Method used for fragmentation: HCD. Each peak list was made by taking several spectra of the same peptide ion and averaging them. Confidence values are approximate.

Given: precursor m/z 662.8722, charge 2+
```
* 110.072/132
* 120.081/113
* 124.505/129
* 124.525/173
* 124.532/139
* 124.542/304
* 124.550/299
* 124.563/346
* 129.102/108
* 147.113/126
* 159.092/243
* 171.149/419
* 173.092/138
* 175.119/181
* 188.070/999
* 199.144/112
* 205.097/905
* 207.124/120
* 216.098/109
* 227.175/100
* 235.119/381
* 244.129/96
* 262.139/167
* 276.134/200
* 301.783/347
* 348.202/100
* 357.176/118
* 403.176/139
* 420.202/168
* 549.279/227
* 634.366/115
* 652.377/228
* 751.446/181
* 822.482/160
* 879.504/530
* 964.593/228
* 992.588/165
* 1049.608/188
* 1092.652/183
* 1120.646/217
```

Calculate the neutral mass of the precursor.
Taking the proton mass 1.00728 off the m/z and then multiplying by 2 gives 1323.730 Da.

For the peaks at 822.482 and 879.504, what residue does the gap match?
gap=57.022; residue=glycine (G); residue mass=57.021

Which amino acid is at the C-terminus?
Tryptophan (W)

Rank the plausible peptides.
REPLGVVAGIGAW - confident

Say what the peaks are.
imm. W = 159.092, y1 = 205.097, y2 = 276.134, b6-H2O = 634.366, b6 = 652.377, b7 = 751.446, b8 = 822.482, b9 = 879.504, a10 = 964.593, b10 = 992.588, b11 = 1049.608, a12 = 1092.652, b12 = 1120.646

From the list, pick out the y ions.
y1 and y2.

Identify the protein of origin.
Betaine aldehyde dehydrogenase (betB, P17445), residues 140 to 152.

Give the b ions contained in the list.
b6, b7, b8, b9, b10, b11 and b12.